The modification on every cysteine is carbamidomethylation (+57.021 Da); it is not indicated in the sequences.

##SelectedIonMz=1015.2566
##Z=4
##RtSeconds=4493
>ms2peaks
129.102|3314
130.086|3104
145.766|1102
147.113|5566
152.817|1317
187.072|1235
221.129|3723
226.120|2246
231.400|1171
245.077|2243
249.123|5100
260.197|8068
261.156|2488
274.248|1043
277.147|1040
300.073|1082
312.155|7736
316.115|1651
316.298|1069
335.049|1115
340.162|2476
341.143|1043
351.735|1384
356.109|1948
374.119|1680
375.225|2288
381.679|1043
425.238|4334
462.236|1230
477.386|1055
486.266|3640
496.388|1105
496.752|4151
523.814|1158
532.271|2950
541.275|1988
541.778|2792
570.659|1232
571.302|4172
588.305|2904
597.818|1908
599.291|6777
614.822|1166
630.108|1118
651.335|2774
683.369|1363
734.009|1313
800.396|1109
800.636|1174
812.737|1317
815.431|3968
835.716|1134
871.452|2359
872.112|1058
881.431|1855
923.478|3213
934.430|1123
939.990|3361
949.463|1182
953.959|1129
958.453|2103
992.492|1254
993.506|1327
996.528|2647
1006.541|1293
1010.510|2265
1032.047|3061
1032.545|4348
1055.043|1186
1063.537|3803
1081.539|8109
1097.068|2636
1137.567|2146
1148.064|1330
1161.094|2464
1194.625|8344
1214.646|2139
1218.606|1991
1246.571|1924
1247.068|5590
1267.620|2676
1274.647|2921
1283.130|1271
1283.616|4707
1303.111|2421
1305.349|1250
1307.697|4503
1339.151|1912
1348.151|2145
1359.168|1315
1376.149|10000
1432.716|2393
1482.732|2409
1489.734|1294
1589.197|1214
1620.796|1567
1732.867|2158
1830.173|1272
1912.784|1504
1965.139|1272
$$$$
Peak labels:
ion	m/z
y1-H2O+	129.102
y1-NH3+	130.086
y1+	147.113
int GE	187.072
a2+	221.129
int PQ	226.120
int ED	245.077
b2+	249.123
y2+	260.197
int GEE	316.115
b6-NH3++	340.162
int EED-H2O	356.109
int EED	374.119
y3+	375.225
b4+	462.236
int TRVE	486.266
b9-H2O++	496.752
b10-H2O++	532.271
b10++	541.275
a5+	571.302
b11++	597.818
b5+	599.291
y5+	651.335
y20+++	812.737
y14++	871.452
y7+	881.431
b8+	923.478
y15++	939.990
b9-H2O+	992.492
y16++	996.528
b9+	1010.510
y17++	1032.047
y17++ 13C	1032.545
b10-H2O+	1063.537
b10+	1081.539
y19++	1161.094
b11+	1194.625
y20++	1218.606
y21++	1283.130
b12+	1307.697
b24-NH3++	1339.151
y23++	1376.149
y24++	1432.716
Potential peptides:
1. TFVNHPQVSALLGEEDEEALHYLTRVEVTEFEDIK | 99%
Calculated mass: 4056.9957 Da; Precursor error: +0.4 ppm; Stretches of unproven order: T1-F2, V3-N4, P6-V8, G13-E14, Y22-V28, T29-E30, F31-E32

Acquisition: Source organism: Homo sapiens. Sample details: clinical group: histologically normal; time: fetal; material: ovary; extract: basic reversed-phase peptide fractionation; method: basic reversed-phase fractionation, LTQ Orbitrap Elite; fraction: 22. Fragmentation | HCD.